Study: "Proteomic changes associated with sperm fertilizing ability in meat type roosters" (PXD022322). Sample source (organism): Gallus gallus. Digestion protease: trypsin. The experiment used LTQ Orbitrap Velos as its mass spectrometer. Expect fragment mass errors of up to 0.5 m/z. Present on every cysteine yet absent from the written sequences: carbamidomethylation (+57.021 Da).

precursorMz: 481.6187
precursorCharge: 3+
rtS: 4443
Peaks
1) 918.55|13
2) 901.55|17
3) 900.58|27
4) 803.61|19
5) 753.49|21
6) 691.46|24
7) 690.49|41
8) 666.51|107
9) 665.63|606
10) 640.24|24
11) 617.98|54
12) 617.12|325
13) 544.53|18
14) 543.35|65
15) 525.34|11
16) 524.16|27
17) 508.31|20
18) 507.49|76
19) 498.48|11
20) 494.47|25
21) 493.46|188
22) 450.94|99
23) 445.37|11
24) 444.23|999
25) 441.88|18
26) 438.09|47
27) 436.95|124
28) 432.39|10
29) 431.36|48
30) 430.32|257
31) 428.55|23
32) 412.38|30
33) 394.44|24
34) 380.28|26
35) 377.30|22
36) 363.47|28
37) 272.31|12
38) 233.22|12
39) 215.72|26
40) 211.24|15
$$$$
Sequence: LPWKDLFLPSVK
Conf.: 99%
Modified residues: none
Elemental formula: C72H111N15O16
Monoisotopic mass: 1441.8333 Da
Intensity explained: 76%
Backbone bonds with an ion: 8 of 11
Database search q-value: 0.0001
Observed mass: 1441.834 Da
Stretches of unproven order: P9-K12
Identified fragments: b_2 at 211.24; y_4²⁺ at 215.72; b_6²⁺ at 377.30; y_4-H2O at 412.38; y_4 at 430.32; y_4+i at 431.36; y_11³⁺ at 444.23; b_7²⁺ or y_8-H2O²⁺ at 450.94; y_9²⁺ at 524.16; y_5 at 543.35; y_5+i at 544.53; y_10²⁺ at 617.12; y_11²⁺ at 665.63; y_6 at 690.49; y_6+i at 691.46; b_6 at 753.49; y_7 at 803.61; b_7 at 900.58; b_7+i at 901.55; y_8 at 918.55